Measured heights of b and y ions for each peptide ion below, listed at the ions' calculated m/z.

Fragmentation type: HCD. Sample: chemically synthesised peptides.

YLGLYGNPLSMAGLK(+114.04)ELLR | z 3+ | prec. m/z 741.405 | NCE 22
m/z 175.12, intensità 4 [y1]; m/z 277.15, intensità 33 [b2]; m/z 288.20, intensità 3 [y2]; m/z 334.18, intensità 16 [b3]; m/z 401.29, intensità 1 [y3]; m/z 443.28, intensità 1 [y6 2+]; m/z 447.26, intensità 13 [b4]; m/z 471.79, intensità 3 [y7 2+];
m/z 507.31, intensità 2 [y8 2+]; m/z 530.33, intensità 3 [y4]; m/z 572.83, intensità 1 [y9 2+]; m/z 610.32, intensità 8 [b5]; m/z 616.34, intensità 2 [y10 2+]; m/z 721.41, intensità 12 [y12 2+]; m/z 772.47, intensità 5 [y5]; m/z 778.43, intensità 4 [y13 2+];
m/z 806.95, intensità 32 [y14 2+]; m/z 885.55, intensità 2 [y6]; m/z 888.48, intensità 61 [y15 2+]; m/z 942.57, intensità 8 [y7]; m/z 945.02, intensità 9 [y16 2+]; m/z 973.53, intensità 100 [y17 2+]; m/z 991.52, intensità 1 [b9]; m/z 1013.61, intensità 5 [y8];
m/z 1030.07, intensità 4 [y18 2+]; m/z 1144.65, intensità 2 [y9]; m/z 1231.68, intensità 3 [y10]; m/z 1441.82, intensità 3 [y12]

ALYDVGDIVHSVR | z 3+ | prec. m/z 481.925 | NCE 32
m/z 175.12, intensità 16 [y1]; m/z 185.13, intensità 55 [b2]; m/z 249.64, intensità 16 [y4 2+]; m/z 274.19, intensità 8 [y2]; m/z 299.18, intensità 12 [y5 2+]; m/z 348.19, intensità 2 [b3]; m/z 355.72, intensità 14 [y6 2+]; m/z 361.22, intensità 46 [y3];
m/z 413.23, intensità 12 [y7 2+]; m/z 441.74, intensità 76 [y8 2+]; m/z 463.22, intensità 3 [b4]; m/z 491.28, intensità 80 [y9 2+]; m/z 498.28, intensità 100 [y4]; m/z 548.79, intensità 48 [y10 2+]; m/z 597.35, intensità 78 [y5]; m/z 630.32, intensità 31 [y11 2+];
m/z 710.43, intensità 38 [y6]; m/z 825.46, intensità 22 [y7]; m/z 882.48, intensità 97 [y8]; m/z 981.55, intensità 24 [y9]; m/z 1096.57, intensità 13 [y10]

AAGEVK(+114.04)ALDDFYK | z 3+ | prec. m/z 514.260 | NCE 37
m/z 143.08, intensità 56 [b2]; m/z 147.11, intensità 38 [y1]; m/z 200.10, intensità 14 [b3]; m/z 310.18, intensità 56 [y2]; m/z 329.15, intensità 12 [b4]; m/z 428.21, intensità 3 [b5]; m/z 457.24, intensità 33 [y3]; m/z 557.28, intensità 9 [y8 2+];
m/z 572.27, intensità 33 [y4]; m/z 606.82, intensità 5 [y9 2+]; m/z 670.35, intensità 4 [b6]; m/z 687.30, intensità 53 [y5]; m/z 741.39, intensità 3 [b7]; m/z 800.38, intensità 56 [y6]; m/z 871.42, intensità 100 [y7]; m/z 1113.56, intensità 25 [y8];
m/z 1212.63, intensità 5 [y9]